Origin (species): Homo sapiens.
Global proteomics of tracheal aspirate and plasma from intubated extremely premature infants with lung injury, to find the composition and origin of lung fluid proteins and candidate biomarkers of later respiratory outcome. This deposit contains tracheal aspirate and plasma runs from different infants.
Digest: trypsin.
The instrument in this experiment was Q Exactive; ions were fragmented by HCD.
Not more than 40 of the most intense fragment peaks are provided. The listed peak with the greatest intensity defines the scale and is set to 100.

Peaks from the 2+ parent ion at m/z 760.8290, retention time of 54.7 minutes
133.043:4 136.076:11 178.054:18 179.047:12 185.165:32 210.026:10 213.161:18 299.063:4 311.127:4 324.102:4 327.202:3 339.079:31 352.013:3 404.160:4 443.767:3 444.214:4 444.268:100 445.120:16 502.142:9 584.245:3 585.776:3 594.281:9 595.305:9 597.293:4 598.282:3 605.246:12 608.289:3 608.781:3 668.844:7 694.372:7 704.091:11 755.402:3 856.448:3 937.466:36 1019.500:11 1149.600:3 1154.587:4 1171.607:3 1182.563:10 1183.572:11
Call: LRENELTYYC[+57.0215]C[+57.0215] [99%]
PTMs: carbamidomethylation on C10 and carbamidomethylation on C11
Monoisotopic mass: 1519.6436 Da
Taxon: Homo sapiens
Observed mass: 1519.643 Da
Stretches of unproven order: L1-L6
Annotation:
ion	m/z
y1	179.05
y2	339.08
y3	502.14
b6	755.40
b7	856.45
b8	1019.50
b9	1182.56
imm. C(cam)	133.04
imm. Y	136.08
b9 isotope	1183.57